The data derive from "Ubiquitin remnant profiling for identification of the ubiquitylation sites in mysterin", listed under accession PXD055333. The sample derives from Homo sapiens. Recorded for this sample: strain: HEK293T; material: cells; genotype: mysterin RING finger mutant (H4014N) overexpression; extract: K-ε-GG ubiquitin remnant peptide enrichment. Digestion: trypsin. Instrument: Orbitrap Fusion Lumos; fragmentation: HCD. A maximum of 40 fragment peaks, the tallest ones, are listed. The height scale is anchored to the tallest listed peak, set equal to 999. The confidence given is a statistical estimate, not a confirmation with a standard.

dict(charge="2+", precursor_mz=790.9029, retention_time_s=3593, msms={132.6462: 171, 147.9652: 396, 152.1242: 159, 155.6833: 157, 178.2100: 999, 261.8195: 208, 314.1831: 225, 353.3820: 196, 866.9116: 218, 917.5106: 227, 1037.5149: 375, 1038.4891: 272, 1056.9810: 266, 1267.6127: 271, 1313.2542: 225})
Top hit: K[+114.0429]AMVEYEIDLQK 60%
Fragment matches:
b2 314.18
y8 1037.51
y10 1267.61